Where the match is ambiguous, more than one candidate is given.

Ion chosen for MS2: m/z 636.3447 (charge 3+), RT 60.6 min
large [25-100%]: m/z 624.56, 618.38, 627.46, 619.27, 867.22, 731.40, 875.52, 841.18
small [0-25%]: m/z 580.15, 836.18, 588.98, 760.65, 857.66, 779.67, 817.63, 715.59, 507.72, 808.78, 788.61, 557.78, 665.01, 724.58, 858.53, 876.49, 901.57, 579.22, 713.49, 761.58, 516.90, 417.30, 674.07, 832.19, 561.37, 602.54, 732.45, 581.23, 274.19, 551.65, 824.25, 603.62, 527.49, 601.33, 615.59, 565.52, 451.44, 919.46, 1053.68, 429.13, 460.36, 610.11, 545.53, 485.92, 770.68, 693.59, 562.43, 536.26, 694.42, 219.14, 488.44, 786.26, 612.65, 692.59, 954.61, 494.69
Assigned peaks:
b2	219.14
y2	274.19
y4	488.44
b10++	516.90
y10++	545.53
b5	561.37
y11++	588.98
b6-NH3	601.33
y5	602.54
b6	618.38
y13-H2O++	665.01
y13++	674.07
b7-H2O	713.49
y14-H2O++	715.59
y14++	724.58
b7	731.40
b7 13C	732.45
y7	760.65
y7 13C	761.58
y15-H2O++	779.67
y15++	788.61
b16-H2O++	808.78
b16++	817.63
y16-H2O++	836.18
b17++	867.22
y8	875.52
y8 13C	876.49
b9-H2O	901.57
b9	919.46
Peptide call: AFIQTGISTIDGTNTLVR
Match probability: 0.99
Formula: C83H139N23O28 | Monoisotopic mass: 1906.0160 Da | Precursor mass error: -1.9 ppm | Share of listed intensity explained: 49%

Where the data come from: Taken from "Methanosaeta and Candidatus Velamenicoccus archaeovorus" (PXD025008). Recorded for this sample: run type: fraction series; organism: Methanosaeta and Candidatus Velamenicoccus archaeovorus (enrichment culture); material: cells; medium: methanogenic medium with limonene as carbon source; fraction: gel slice 02. The peptides come from proteins digested with trypsin. The mass spectrometer used was LTQ Orbitrap Velos, with CID as the fragmentation method. Expect fragment mass errors of up to 0.5 m/z.